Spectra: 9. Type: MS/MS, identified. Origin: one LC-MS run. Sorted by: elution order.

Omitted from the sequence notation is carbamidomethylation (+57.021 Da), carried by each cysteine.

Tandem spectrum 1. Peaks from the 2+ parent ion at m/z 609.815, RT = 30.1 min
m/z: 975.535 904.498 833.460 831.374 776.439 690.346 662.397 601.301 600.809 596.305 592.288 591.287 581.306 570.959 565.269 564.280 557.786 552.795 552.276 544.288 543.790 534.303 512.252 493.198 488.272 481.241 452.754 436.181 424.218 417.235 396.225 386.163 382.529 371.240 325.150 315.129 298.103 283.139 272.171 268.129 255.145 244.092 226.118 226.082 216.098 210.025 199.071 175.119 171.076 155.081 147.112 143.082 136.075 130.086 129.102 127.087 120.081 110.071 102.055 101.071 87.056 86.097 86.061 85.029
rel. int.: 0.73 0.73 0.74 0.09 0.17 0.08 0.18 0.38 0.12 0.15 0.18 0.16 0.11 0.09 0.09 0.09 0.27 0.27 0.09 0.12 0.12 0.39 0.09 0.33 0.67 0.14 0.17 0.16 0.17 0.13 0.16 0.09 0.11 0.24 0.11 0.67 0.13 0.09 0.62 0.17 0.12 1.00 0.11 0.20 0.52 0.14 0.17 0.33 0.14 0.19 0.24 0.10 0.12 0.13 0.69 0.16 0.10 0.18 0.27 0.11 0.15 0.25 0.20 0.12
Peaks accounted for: y1 = 175.12, y2 = 272.17, y3 = 371.24, y4 = 534.30, y5 = 662.40, y6 = 776.44, y7 = 833.46, y7^2 = 417.24, y8 = 904.50, y8^2 = 452.75, y9 = 975.54, y9^2 = 488.27, y10^2 = 552.80, b2 = 244.09, b3 = 315.13, b4 = 386.16, y2-17 = 255.15, y10-18^2 = 543.79, b2-18 = 226.08, b3-17 = 298.10, a1 = 87.06, a2 = 216.10, p-18^2 = 600.81, p-17^2 = 601.30, internal AA = 143.08, immonium E = 102.06, immonium Y = 136.08, y10-18^2+i = 544.29
Proposed peptides:
1. NEAAGNKYVPR	very high
Calculated mass: 1217.6153 Da; Measured neutral mass: 1217.615 Da; Order not fixed by the main ion series: none

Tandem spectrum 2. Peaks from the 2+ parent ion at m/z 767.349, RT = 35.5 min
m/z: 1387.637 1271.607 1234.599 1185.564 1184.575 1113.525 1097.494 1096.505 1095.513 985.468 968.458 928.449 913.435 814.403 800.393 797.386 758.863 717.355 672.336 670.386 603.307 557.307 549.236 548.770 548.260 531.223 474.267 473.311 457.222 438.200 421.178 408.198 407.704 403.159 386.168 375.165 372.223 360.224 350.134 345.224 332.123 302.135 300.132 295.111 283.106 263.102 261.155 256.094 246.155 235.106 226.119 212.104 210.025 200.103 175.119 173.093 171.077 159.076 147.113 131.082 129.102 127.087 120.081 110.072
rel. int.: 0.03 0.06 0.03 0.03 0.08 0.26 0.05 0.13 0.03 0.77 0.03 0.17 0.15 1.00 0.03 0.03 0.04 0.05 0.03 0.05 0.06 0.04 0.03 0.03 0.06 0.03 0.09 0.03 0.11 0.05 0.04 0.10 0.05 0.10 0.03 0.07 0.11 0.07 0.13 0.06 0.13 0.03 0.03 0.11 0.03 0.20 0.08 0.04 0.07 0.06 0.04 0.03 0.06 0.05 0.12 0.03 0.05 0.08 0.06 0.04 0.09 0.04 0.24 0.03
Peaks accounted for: y1 = 175.12, y2 = 246.16, y3 = 345.22, y4 = 474.27, y5 = 603.31, y6 = 717.36, y7 = 814.40, y7^2 = 407.70, y8 = 928.45, y9 = 985.47, y10 = 1113.53, y11 = 1184.58, y12 = 1271.61, b2 = 263.10, b3 = 350.13, b5 = 549.24, y7-17 = 797.39, y10-18 = 1095.51, y10-17 = 1096.51, y10-18^2 = 548.26, b3-18 = 332.12, b4-18 = 403.16, b5-18 = 531.22, a2 = 235.11, internal SA-28 = 131.08, internal SA = 159.08, internal AQ = 200.10, internal NP = 212.10, internal QGN = 300.13, immonium F = 120.08
Proposed peptides:
1. FDSAQGNPNEEVAR	very high
Calculated mass: 1532.6855 Da; Measured neutral mass: 1532.683 Da; Order not fixed by the main ion series: F1-D2

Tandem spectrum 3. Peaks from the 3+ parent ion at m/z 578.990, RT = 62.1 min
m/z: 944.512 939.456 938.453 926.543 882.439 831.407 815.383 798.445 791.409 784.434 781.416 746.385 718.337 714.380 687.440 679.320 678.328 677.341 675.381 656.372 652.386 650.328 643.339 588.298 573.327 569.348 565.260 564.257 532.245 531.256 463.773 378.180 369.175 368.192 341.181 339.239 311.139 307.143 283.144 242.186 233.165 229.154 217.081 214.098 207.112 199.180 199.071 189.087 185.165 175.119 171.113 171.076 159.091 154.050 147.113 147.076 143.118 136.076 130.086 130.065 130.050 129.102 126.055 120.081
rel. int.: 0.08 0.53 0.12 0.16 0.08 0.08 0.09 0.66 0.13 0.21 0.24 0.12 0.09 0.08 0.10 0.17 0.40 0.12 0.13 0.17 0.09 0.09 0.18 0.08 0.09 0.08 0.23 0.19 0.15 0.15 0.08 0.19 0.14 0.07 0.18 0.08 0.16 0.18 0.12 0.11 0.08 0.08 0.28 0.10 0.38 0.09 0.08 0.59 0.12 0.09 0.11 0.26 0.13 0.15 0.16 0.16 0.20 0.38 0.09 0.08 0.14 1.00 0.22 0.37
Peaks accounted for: y1 = 147.08, y7 = 798.45, y8 = 926.54, y8^2 = 463.77, y11^2 = 675.38, y1-17 = 130.05, y7-17 = 781.42, b2-17 = 199.07, b4-18 = 368.19, b4-17 = 369.18, b5-18 = 531.26, b5-17 = 532.25, b6-18 = 678.33, b7-18 = 791.41, internal IKP = 339.24, immonium F = 120.08, immonium Y = 136.08
Proposed peptides:
1. QSGLYFIKPLKANQQ	high
Calculated mass: 1733.9465 Da; Measured neutral mass: 1733.948 Da; Order not fixed by the main ion series: Q1-L4, Y5-I7, P9-Q14

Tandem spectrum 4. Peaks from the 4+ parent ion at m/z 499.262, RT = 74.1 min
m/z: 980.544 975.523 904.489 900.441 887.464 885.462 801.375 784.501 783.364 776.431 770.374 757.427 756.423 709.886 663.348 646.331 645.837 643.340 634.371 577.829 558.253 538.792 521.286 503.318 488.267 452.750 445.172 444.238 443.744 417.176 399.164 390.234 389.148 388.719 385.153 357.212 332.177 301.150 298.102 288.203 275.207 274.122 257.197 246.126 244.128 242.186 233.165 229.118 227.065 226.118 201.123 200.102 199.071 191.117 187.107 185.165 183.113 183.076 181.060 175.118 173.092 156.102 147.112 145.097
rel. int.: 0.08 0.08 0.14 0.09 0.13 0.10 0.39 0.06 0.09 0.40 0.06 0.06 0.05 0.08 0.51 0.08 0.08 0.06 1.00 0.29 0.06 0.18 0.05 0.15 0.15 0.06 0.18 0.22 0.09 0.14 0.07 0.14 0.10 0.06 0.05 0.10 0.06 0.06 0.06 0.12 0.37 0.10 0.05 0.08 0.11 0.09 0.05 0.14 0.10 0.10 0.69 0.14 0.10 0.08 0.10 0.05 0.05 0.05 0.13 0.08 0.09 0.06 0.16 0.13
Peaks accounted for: y1 = 147.11, y2 = 275.21, y3 = 390.23, y4 = 503.32, y5 = 663.35, y5^2 = 332.18, y6 = 776.43, y6^2 = 388.72, y7 = 904.49, y7^2 = 452.75, y8 = 975.52, y8^2 = 488.27, y9^2 = 538.79, y11^2 = 645.84, y12^2 = 709.89, y2-18 = 257.20, y3-17^2 = 187.11, y7-17 = 887.46, y7-18^2 = 443.74, y7-17^2 = 444.24, y13-18^2 = 757.43, b2-18 = 227.07, b3-18 = 298.10, b4-18 = 445.17, b5-18 = 558.25, b7-18 = 801.38, b8-18 = 900.44, internal TA-28 = 145.10, internal TA = 173.09, internal VT-18 = 183.11, internal AQ = 200.10, internal VT = 201.12, internal ID = 229.12, internal LK = 242.19, internal KN(deam) = 244.13, internal IC-28 = 246.13, internal IC = 274.12, internal TAQ = 301.15, internal LKN(deam) = 357.21, internal CID = 389.15
Proposed peptides:
1. EDAFLKN(deam)VTAQICIDKK	very high
Calculated mass: 1993.0190 Da; Measured neutral mass: 1993.019 Da; Order not fixed by the main ion series: E1-L5, N7-V8

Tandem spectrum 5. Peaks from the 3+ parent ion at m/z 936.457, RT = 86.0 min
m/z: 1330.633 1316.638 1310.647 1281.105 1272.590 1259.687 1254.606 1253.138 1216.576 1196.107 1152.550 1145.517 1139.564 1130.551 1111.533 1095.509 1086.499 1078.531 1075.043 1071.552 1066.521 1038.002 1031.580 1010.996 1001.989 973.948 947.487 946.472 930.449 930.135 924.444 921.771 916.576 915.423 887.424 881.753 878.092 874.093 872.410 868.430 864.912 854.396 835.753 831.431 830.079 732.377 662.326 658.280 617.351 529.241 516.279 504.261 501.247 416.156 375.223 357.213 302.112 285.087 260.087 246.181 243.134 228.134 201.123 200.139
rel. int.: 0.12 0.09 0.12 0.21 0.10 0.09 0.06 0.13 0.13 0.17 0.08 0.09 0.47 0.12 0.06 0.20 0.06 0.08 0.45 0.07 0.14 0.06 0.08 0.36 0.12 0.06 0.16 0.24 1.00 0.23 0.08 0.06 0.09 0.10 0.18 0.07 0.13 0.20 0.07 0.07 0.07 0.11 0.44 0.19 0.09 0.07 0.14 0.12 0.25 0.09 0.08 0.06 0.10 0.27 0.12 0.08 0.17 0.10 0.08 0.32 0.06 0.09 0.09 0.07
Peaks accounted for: y2 = 246.18, y3 = 375.22, y4 = 504.26, y5 = 617.35, y6 = 732.38, y9 = 1078.53, y14^2 = 831.43, y16^2 = 946.47, y17^2 = 1011.00, y18^2 = 1075.04, y19^2 = 1139.56, y20^2 = 1196.11, y21^2 = 1253.14, y21^3 = 835.75, y22^2 = 1310.65, y22^3 = 874.09, b2 = 302.11, b3 = 416.16, b4 = 529.24, b5 = 658.28, b7 = 915.42, b9 = 1145.52, b14^2 = 864.91, b16^2 = 973.95, b17^2 = 1038.00, b18^2 = 1095.51, b20^2 = 1216.58, b21^2 = 1281.11, b22^2 = 1330.63, y3-18 = 357.21, y15-17^2 = 887.42, y17-18^2 = 1001.99, y18-17^2 = 1066.52, y19-18^2 = 1130.55, b18-18^2 = 1086.50, b21-17^2 = 1272.59, a4 = 501.25, p-18^3 = 930.14, internal NL-28 = 200.14, internal NL = 228.13, internal LE = 243.13
Proposed peptides:
1. WDNLEKETEGLRQEMSKDLEEVK selected as M+1	high
Calculated mass: 2805.3491 Da; Measured neutral mass: 2806.349 Da (M+1 peak); Order not fixed by the main ion series: T8-E9, G10-E14, M15-S16

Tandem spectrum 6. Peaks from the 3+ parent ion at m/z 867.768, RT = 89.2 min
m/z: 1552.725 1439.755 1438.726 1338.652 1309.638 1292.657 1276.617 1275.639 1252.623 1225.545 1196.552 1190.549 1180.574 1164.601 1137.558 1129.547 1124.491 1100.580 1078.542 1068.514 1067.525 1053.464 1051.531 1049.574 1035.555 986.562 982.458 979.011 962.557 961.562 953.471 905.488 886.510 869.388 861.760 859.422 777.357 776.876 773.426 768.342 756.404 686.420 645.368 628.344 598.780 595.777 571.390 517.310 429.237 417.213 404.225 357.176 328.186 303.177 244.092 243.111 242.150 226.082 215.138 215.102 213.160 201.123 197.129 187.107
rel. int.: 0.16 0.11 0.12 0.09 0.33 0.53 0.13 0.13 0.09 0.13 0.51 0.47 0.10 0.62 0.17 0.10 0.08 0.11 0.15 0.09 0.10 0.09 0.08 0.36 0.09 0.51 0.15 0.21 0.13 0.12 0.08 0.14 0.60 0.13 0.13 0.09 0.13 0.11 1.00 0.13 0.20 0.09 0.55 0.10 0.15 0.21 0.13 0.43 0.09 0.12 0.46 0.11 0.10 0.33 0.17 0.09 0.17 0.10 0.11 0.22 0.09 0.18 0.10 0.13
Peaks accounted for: y3 = 303.18, y4 = 404.23, y5 = 517.31, y6 = 645.37, y7 = 773.43, y8 = 886.51, y9 = 1049.57, y10 = 1164.60, y11 = 1292.66, y20^2 = 1137.56, b2 = 215.10, b3 = 328.19, b4 = 429.24, b9 = 953.47, b11 = 1196.55, b11^2 = 598.78, b12 = 1309.64, b14 = 1552.73, y6-17 = 628.34, y7-17 = 756.40, y11-17 = 1275.64, a2 = 187.11, p-18^3 = 861.76, internal IT-18 = 197.13, internal IT = 215.14, internal NE-18 = 226.08, internal IQ = 242.15, internal NE = 244.09, internal NEI = 357.18
Proposed peptides:
1. VDITATNHTNEIQDYLQQLTGAR	very high
Calculated mass: 2600.2831 Da; Measured neutral mass: 2600.282 Da; Order not fixed by the main ion series: V1-D2, A5-T9, N10-E11, G21-R23

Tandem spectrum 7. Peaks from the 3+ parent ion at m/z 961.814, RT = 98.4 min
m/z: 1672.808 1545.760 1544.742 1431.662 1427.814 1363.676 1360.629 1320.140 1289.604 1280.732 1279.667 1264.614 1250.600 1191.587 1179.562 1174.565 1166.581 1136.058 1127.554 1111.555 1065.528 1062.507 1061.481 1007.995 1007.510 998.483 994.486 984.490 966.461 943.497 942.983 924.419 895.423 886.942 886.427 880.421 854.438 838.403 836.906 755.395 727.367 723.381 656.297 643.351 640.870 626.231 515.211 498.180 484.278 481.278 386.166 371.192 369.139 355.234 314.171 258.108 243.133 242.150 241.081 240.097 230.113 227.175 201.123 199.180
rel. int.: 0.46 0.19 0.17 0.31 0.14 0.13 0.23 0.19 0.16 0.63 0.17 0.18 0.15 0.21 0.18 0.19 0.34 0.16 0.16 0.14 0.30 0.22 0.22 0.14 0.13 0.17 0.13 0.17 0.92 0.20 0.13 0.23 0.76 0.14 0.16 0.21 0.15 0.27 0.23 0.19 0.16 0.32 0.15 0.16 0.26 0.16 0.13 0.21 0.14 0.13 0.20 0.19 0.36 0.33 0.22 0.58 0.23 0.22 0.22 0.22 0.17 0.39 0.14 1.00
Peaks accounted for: y7 = 924.42, y8 = 1061.48, y9 = 1174.57, y10 = 1289.60, y11 = 1360.63, y12 = 1431.66, y13 = 1544.74, y15 = 1672.81, y15^2 = 836.91, y16^2 = 886.43, y17^2 = 942.98, y18^2 = 1007.51, y20^2 = 1136.06, y22^2 = 1264.61, b2 = 227.18, b3 = 355.23, b4 = 484.28, b8 = 998.48, b9 = 1111.56, y20-17^2 = 1127.55, y21-17^2 = 1191.59, y23-17^2 = 1320.14, a2 = 199.18, internal GAL = 242.15, internal AAD = 258.11, internal IQE = 371.19, internal QEQ = 386.17, internal QEQE = 515.21
Proposed peptides:
1. LIQEQEQELVGALAADLHKNEWNAY selected as M+1	high
Calculated mass: 2881.4246 Da; Measured neutral mass: 2882.420 Da (M+1 peak); Order not fixed by the main ion series: E6-Q7, G11-A12, K19-Y25

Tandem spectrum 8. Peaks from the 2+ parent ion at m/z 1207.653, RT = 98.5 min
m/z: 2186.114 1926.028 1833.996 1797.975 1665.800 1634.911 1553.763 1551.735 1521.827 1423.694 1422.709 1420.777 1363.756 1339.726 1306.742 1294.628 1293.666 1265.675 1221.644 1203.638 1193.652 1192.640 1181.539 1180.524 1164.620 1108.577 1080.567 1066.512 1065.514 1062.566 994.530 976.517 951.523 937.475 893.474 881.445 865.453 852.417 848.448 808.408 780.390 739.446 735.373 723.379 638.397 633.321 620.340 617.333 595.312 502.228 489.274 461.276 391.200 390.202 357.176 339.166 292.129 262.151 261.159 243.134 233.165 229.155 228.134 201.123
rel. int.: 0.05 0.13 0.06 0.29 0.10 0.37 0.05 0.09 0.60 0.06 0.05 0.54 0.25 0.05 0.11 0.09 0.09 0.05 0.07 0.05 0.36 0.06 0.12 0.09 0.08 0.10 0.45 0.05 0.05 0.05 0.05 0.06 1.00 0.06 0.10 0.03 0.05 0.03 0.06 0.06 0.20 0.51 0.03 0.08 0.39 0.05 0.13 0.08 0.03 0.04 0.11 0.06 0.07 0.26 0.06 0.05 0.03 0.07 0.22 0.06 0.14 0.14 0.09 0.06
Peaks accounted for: y2 = 229.16, y6 = 638.40, y7 = 739.45, y9 = 951.52, y10 = 1080.57, y11 = 1193.65, y12 = 1306.74, y13 = 1363.76, y14 = 1420.78, y15 = 1521.83, y16 = 1634.91, y17 = 1797.98, y18 = 1926.03, b2 = 261.16, b3 = 390.20, b4 = 489.27, b5 = 617.33, b6 = 780.39, b7 = 893.47, b8 = 994.53, b10 = 1108.58, b11 = 1221.64, y10-18 = 1062.57, b8-18 = 976.52, b11-18 = 1203.64, a2 = 233.17, a4 = 461.28, internal VQ = 228.13, internal LE = 243.13, internal QY = 292.13, internal EVQ-18 = 339.17, internal EVQ = 357.18, internal VQY = 391.20
Proposed peptides:
1. FLEVQYLTGGLIEPDTPGRVPL	very high
Calculated mass: 2413.2893 Da; Measured neutral mass: 2413.291 Da; Order not fixed by the main ion series: F1-L2, P14-D15, P17-V20, P21-L22

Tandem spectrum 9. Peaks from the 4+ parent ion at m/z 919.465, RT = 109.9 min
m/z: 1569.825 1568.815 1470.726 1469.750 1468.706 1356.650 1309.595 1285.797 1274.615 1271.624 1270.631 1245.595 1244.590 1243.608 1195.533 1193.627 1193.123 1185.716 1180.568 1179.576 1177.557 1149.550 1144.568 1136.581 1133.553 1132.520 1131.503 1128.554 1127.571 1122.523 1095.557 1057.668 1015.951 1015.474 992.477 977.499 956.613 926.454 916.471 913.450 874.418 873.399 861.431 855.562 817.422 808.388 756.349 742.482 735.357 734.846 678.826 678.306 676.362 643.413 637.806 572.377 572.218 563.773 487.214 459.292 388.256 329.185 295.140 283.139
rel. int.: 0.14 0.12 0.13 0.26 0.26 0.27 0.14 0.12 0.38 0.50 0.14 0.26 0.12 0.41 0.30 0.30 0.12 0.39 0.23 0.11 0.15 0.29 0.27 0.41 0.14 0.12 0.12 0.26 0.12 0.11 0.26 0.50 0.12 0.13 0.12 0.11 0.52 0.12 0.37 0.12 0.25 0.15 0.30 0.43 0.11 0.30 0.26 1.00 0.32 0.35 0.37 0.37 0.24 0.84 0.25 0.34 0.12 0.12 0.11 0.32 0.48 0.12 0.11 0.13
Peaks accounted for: y4 = 388.26, y5 = 459.29, y6 = 572.38, y7 = 643.41, y8 = 742.48, y9 = 855.56, y10 = 956.61, y11 = 1057.67, y12 = 1185.72, b8 = 926.45, b10^2 = 563.77, b12^2 = 678.31, b13 = 1468.71, b13^2 = 734.85, b14^2 = 808.39, b20^2 = 1131.50, b21^2 = 1195.53, internal TQV = 329.19
Proposed peptides:
1. GMKPHDIFEANDLFENGNMTQVQTTLVALAGLAK selected as M+1	high
Calculated mass: 3672.8280 Da; Measured neutral mass: 3673.831 Da (M+1 peak); Order not fixed by the main ion series: G1-F8, E9-A10, N11-D12, E15-T20, G31-K34

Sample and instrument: Source organism: Homo sapiens. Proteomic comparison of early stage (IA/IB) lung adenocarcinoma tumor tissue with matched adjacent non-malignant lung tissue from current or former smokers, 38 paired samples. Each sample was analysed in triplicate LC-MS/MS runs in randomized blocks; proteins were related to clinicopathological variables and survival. The sample: material: lung tissue; clinical group: adjacent non-malignant lung tissue; method: nanoLC-MS/MS, Q Exactive Plus, data-dependent, label-free. Fragmentation by HCD.